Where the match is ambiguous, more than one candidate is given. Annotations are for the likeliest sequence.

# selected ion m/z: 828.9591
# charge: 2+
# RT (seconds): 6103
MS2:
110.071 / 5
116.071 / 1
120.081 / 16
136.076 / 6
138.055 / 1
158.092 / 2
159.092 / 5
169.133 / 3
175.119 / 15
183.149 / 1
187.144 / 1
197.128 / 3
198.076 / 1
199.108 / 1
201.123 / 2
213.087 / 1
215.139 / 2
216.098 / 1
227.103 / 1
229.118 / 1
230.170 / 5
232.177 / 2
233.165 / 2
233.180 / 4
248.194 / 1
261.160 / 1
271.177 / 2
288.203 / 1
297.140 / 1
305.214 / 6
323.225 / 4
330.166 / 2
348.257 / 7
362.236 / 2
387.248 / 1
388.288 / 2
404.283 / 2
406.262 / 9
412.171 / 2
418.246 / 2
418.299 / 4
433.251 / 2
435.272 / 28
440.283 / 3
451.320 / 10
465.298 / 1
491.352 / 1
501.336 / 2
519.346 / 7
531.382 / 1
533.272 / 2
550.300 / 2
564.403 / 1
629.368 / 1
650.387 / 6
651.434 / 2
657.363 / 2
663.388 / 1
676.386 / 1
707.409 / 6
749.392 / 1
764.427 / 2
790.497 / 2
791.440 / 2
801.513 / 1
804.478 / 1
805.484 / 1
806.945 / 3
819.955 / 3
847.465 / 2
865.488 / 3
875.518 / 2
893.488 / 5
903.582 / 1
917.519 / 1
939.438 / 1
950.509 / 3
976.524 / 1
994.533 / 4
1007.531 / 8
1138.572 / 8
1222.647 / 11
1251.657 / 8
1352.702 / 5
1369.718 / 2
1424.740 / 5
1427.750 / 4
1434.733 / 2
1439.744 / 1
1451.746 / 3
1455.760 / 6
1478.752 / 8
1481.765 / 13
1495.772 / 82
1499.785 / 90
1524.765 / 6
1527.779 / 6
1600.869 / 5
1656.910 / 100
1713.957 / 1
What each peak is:
120.081: imm(F)
158.092: y1-NH3
159.092: imm(W)
175.119: y1
271.177: y2-NH3
288.203: y2
305.214: cleaved tag
330.166: internal-TLD
406.262: b1
418.246: y3-NH3
435.272: y3
491.352: a2
501.336: b2-H2O
519.346: b2
533.272: y4-NH3
550.300: y4
650.387: b3
663.388: y5
707.409: b4
764.427: y6
819.955: precursor-H2O^2
865.488: a5
893.488: b5
950.509: y7
976.524: b6-H2O
994.533: b6
1007.531: y8
1138.572: y9
1222.647: b8
1251.657: y10
1369.718: b9
1656.910: precursor
Peptide call: [TMTpro]-TIMGWTLDFLR, 0.99
Theoretical neutral mass: 1655.9030 Da
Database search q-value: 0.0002
Order taken from the database: none

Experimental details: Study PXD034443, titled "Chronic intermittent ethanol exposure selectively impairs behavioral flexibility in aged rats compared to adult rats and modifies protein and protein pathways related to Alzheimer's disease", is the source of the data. Sample from Rattus norvegicus. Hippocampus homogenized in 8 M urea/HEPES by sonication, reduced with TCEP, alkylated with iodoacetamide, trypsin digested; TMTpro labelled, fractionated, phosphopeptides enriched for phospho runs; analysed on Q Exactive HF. The proteins were cleaved with trypsin. The mass spectrometer was Q Exactive HF.